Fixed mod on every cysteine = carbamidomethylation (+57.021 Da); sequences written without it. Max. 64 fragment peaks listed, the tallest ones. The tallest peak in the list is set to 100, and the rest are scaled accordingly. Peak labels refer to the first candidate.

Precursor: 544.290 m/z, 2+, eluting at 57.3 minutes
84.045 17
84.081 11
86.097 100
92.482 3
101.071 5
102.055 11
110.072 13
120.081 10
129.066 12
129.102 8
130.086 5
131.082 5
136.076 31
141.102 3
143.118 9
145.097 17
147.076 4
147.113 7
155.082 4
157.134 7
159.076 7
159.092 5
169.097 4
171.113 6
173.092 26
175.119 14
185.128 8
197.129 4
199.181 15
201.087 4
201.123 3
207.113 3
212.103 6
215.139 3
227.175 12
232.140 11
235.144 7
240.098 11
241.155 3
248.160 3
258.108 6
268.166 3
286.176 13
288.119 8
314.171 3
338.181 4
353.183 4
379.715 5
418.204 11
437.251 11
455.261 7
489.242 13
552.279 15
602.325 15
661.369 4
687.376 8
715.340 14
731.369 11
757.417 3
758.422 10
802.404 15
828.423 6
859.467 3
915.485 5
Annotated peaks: [(86.097, "imm(L/I)"), (173.092, "b2"), (145.097, "a2"), (84.045, "imm(E-H2O)"), (802.404, "y8"), (602.325, "y6"), (175.119, "y1"), (489.242, "y5"), (286.176, "b3"), (129.066, "int AG"), (102.055, "imm(E)"), (418.204, "y4"), (731.369, "y7"), (232.140, "y2"), (185.128, "int AL"), (157.134, "int AL-CO"), (915.485, "y9"), (101.071, "int AG-CO"), (201.087, "int AE"), (155.082, "b2-H2O"), (268.166, "b3-H2O"), (314.171, "int LAE")]
Best match: TALAELAGEGR
Confidence: very high
PTMs: none; Explained intensity: 51%; Bonds covered: 8 of 10; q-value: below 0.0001; Precursor neutral mass: 1086.565 Da; Residues whose order the peaks leave open: T1-A2, G8-E9
Looks chimeric with: EQIYDVYR, charge 2, m/z 543.27; its peaks: b2 258.108, y2 338.181, y3 437.251, y4 552.279, y5 715.340, y6 828.423

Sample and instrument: Derived from Dicentrarchus labrax. Sample details: material: liver; time: 85 days of feeding. Proteins were proteolysed with trypsin. Instrument: Q Exactive.